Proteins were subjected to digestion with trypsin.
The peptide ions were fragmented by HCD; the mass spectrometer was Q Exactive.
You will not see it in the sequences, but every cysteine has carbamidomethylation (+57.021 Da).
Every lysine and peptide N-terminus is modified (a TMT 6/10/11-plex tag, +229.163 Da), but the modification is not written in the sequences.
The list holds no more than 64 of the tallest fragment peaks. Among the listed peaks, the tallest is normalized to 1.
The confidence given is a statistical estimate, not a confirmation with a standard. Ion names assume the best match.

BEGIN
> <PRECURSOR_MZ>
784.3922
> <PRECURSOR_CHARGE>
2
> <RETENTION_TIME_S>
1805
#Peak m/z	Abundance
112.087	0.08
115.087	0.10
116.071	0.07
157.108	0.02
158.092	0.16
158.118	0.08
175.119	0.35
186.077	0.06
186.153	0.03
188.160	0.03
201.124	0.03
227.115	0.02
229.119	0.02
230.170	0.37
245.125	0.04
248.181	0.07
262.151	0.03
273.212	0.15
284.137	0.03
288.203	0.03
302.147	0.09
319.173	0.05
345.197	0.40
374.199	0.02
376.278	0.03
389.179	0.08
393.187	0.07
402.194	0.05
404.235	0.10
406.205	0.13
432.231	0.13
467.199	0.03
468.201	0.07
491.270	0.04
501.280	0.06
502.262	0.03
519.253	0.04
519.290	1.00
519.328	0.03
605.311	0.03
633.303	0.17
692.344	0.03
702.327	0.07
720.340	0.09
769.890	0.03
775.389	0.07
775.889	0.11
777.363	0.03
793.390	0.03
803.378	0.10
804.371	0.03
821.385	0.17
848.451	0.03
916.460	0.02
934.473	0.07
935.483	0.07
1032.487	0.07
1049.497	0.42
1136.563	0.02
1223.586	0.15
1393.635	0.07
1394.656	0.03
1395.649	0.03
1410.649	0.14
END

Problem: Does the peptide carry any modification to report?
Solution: None.

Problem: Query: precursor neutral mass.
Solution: 1566.770 Da, which is the difference m/z − 1.00728 multiplied by 2.

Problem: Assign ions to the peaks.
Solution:
112.087  imm(R-NH3)
157.108  y1-H2O
158.092  y1-NH3
175.119  y1
201.124  int(LS)
229.119  int(LD)
230.170  intact tag
245.125  y2-NH3
262.151  y2
302.147  y3-NH3
319.173  y3
345.197  b1
374.199  y7 2+
389.179  y4-NH3
404.235  a2
406.205  y4
432.231  b2
491.270  a3
501.280  y5-H2O
502.262  y5-NH3
519.290  y5
605.311  a4
633.303  b4
692.344  a5
702.327  b5-H2O
720.340  b5
775.389  parent-H2O 2+
775.889  parent-NH3 2+
793.390  a6
803.378  b6-H2O
821.385  b6
848.451  y8
916.460  b7-H2O
934.473  b7
935.483  y9
1049.497  b8
1136.563  y11
1223.586  y12

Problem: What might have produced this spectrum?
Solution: DSSNSTLDLSGSR
Certainty: 0.99

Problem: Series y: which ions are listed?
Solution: y1, y2, y3, y4, y5, y7, y8, y9, y11 and y12.

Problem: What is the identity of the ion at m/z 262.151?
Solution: m/z 262.151 is y2: the last 2 residues (SR), charge 1+.